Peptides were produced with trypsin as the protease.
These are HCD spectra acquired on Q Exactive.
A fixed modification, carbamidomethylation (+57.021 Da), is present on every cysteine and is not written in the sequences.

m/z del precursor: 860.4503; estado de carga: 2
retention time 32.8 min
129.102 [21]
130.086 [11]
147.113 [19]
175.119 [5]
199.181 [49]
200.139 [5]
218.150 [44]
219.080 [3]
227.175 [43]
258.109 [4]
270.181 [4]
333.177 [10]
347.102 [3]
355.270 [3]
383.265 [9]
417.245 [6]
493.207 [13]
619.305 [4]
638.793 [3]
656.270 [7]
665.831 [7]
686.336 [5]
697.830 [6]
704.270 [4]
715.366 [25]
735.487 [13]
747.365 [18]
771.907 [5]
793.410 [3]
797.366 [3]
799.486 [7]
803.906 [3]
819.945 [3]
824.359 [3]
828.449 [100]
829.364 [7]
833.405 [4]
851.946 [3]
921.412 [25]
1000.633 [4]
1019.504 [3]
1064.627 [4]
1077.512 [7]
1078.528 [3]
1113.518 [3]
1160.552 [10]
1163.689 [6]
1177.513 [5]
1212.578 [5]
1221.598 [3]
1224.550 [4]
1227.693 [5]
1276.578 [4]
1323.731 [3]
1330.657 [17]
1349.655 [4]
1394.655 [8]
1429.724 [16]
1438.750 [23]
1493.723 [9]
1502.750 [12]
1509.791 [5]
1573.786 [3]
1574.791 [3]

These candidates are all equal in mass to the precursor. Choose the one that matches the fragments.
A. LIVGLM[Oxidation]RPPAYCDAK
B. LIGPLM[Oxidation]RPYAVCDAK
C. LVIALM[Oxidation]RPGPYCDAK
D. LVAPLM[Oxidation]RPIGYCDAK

A, that is, LIVGLM[Oxidation]RPPAYCDAK. Count the b and y ions that match: 21 for A, 11 for B, 12 for C and 10 for D.

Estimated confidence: confident
Labelled peaks: 828.449 is precursor-CH4SO 2+ | 199.181 is a2 | 218.150 is y2 | 227.175 is b2 | 715.366 is y13-CH4SO 2+ | 921.412 is y8 | 1438.750 is b13-CH4SO | 129.102 is y1-H2O | 147.113 is y1 | 747.365 is y13 2+ | 1330.657 is y12-CH4SO | 1429.724 is y13-CH4SO | 493.207 is y4 | 735.487 is b7-CH4SO | 1502.750 is b13 | 130.086 is y1-NH3 | 1160.552 is y10-CH4SO | 333.177 is y3 | 383.265 is b4 | 1493.723 is y13 | 1394.655 is y12 | 799.486 is b7 | 665.831 is y12-CH4SO 2+ | 656.270 is y5 | 1077.512 is y9 | 1163.689 is b11-CH4SO | 697.830 is y12 2+ | 1227.693 is b11 | 200.139 is y2-H2O | 1509.791 is b14-CH4SO | 771.907 is y14-CH4SO 2+ | 1224.550 is y10 | 1064.627 is b10 | 1000.633 is b10-CH4SO | 270.181 is internal-IVG | 704.270 is internal-PPAYCD | 1574.791 is b14 isotope | 1573.786 is b14 | 347.102 is internal-CDA | 1323.731 is b12-CH4SO | 803.906 is y14 2+ | 824.359 is y7 | 355.270 is a4